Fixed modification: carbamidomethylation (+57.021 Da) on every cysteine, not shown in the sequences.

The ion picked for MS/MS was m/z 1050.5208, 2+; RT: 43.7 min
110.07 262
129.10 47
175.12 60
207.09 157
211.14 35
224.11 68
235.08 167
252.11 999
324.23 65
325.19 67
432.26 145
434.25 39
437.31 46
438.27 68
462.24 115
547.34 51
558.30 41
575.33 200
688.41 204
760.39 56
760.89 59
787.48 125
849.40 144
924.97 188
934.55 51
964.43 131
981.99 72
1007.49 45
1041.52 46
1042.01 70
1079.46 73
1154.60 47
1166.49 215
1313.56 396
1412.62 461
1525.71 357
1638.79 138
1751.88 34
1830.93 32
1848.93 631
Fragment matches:
* 175.12 = y1
* 432.26 = y3
* 849.40 = y7
* 964.43 = y8
* 1079.46 = y9
* 1166.49 = y10
* 1313.56 = y11
* 1412.62 = y12
* 1525.71 = y13
* 1638.79 = y14
* 1751.88 = y15
* 1848.93 = y16
* 924.97 = y16²⁺
* 981.99 = y17²⁺
* 252.11 = b2
* 462.24 = b4
* 575.33 = b5
* 688.41 = b6
* 787.48 = b7
* 934.55 = b8
* 1830.93 = y16-H2O
* 235.08 = b2-NH3
* 558.30 = b5-NH3
* 224.11 = a2
* 434.25 = a4
* 547.34 = a5
* 1041.52 = p-H2O²⁺
* 1042.01 = p-NH3²⁺
* 211.14 = internal-PL
* 324.23 = internal-PLL
* 325.19 = internal-NPL
* 437.31 = internal-PLLI
* 438.27 = internal-NPLL
* 110.07 = imm. H
Call: HNPLLIVFSDDQSSDKER (prob. 0.99)
PTMs: none
Chemical formula: C90H142N26O32
Monoisotopic mass: 2099.0283 Da
From protein: Bone morphogenetic protein 10 (BMP10, O95393)
Organism: Homo sapiens

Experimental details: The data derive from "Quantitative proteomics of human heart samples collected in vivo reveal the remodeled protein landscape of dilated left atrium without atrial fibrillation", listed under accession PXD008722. Sample source (organism): Homo sapiens. For digestion, trypsin was used. Run on Q Exactive, fragmented with HCD.